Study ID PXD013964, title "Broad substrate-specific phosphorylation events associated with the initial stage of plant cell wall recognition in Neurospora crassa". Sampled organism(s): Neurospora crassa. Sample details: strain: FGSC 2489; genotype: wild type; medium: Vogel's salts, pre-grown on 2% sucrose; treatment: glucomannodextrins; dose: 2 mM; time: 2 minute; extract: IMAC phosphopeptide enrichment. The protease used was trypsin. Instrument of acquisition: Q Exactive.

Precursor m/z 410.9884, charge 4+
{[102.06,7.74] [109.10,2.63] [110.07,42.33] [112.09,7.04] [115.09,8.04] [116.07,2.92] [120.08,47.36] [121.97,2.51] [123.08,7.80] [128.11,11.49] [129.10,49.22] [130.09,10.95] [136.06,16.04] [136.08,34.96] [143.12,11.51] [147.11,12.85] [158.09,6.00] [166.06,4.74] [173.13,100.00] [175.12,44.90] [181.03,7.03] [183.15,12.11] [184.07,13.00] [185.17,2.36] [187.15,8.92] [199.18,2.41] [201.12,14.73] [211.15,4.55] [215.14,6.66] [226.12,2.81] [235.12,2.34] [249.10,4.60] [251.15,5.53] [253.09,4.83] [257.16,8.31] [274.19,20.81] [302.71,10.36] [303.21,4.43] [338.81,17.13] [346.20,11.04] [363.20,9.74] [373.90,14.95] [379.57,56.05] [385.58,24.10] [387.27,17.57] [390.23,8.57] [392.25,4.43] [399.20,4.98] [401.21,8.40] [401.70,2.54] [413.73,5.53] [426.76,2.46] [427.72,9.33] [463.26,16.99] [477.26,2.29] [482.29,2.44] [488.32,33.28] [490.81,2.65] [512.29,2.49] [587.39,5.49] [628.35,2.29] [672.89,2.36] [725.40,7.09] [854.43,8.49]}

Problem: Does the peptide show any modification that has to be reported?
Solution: No, none.

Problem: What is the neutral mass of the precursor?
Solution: From (m/z − 1.00728) × 4 we get 1639.924 Da.

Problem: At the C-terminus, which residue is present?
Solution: Arginine, symbol R.

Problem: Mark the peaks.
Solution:
173.13	a2
175.12	y1
488.32	y4
274.19	y2
387.27	y3
463.26	b8^2
201.12	b2
257.16	y2-17
102.06	immonium E
725.40	b13-17^2
112.09	immonium R-17
158.09	y1-17
587.39	y5

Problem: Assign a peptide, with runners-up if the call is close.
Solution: SIPIRKDDEVTIVR (confidence 99%)